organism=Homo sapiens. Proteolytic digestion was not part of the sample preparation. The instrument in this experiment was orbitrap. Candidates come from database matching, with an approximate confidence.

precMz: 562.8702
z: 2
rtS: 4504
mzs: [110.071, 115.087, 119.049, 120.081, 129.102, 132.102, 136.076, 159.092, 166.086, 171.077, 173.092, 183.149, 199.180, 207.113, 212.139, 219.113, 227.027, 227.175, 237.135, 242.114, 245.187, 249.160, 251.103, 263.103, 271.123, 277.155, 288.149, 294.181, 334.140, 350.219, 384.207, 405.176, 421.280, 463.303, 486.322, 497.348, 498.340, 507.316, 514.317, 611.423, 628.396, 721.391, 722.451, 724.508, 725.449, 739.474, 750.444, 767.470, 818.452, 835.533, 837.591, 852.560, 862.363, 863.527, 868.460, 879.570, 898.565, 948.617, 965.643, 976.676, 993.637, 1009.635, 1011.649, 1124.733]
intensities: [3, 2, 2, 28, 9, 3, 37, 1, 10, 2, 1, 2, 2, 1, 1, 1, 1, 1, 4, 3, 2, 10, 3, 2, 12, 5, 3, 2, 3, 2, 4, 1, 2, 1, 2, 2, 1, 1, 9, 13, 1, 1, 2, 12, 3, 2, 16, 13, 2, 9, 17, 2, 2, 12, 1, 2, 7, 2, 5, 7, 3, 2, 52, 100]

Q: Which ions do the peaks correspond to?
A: y1 at 132.10; y2 at 245.19; y5 at 611.42; y6 at 724.51; y7 at 837.59; y8++ at 497.35; b2 at 288.15; b4 at 514.32; b6 at 767.47; b8 at 993.64; y2-H2O at 227.18; b2-NH3 at 271.12; b3-NH3 at 384.21; b6-NH3 at 750.44; b7-NH3 at 863.53; a4 at 486.32; a6 at 739.47; a8 at 965.64; precursor at 1124.73

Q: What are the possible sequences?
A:
#1 MRLLPRLLL (confidence 99%)

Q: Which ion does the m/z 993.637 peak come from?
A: m/z 993.637 represents b8, namely the first 8 residues (MRLLPRLL), charge 1+.

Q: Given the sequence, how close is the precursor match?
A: Referenced to the computed m/z of 562.8705, the error is -0.5 ppm.